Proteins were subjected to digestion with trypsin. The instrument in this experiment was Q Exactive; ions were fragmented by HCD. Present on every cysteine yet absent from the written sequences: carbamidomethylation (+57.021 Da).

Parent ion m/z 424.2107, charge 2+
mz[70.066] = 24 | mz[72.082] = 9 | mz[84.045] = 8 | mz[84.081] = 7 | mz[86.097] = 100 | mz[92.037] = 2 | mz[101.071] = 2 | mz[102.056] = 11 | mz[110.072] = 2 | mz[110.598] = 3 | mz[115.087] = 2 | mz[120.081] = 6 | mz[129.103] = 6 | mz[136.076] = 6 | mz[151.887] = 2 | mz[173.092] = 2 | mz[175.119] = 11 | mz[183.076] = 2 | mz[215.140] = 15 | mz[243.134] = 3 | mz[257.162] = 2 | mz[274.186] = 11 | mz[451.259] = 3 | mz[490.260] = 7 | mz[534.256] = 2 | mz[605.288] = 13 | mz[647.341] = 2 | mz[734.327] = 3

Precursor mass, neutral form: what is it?
846.407 Da. Working: subtract the proton mass 1.00728 from the m/z, then multiply by 2.

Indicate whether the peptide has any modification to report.
Nope.

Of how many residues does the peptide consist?
Length: 7 residues.

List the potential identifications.
LEDSEVR (confidence 99%)

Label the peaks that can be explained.
175.12 [y1] | 274.19 [y2] | 490.26 [y4] | 605.29 [y5] | 734.33 [y6] | 243.13 [b2] | 257.16 [y2-NH3] | 215.14 [a2] | 72.08 [immonium V] | 84.05 [immonium E-H2O] | 86.10 [immonium L/I] | 102.06 [immonium E]

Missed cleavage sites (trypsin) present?
None.

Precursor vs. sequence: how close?
The computed m/z is 424.2114; the error is therefore -1.7 ppm.